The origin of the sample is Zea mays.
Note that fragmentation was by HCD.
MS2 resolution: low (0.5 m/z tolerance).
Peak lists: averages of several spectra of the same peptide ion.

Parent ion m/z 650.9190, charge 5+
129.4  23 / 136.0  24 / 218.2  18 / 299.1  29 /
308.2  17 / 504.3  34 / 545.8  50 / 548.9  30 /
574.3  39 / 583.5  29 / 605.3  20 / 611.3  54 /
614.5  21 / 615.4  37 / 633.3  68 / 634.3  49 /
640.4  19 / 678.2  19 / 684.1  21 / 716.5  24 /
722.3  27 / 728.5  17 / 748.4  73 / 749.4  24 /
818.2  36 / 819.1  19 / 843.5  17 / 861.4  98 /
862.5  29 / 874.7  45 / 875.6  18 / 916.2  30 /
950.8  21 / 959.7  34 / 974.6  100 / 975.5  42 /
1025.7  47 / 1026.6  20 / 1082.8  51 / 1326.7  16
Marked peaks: 218.2 [y(2) +AK], 504.3 [y(5) +GND], 633.3 [y(6) +E], 748.4 [y(7) +D], 861.4 [y(8) +L], 974.6 [y(9) +L], 308.2 [b(3) +GLH], 548.9 [b(10)^2], 614.5 [b(11)^2 +M], 1326.7 [b(12) +V], 818.2 [b(15)^2 +HGN], 545.8 [b(15)^3], 874.7 [b(16)^2 +I], 583.5 [b(16)^3], 1025.7 [b(19)^2 +TSN], 684.1 [b(19)^3], 1082.8 [b(20)^2 +N], 722.3 [b(20)^3], 605.3 [b(11)-18^2], 959.7 [b(18)-18^2], 749.4 [y(7)+i], 862.5 [y(8)+i], 975.5 [y(9)+i]
Sequence: GLHHLHTDANMVHGNITSNNILLDEGNDAK (confidence 99%)
Molecular formula: C136H216N44O47S
Calculated mass: 3249.5585 Da
Matched intensity: 67%
Bond coverage: 14 of 29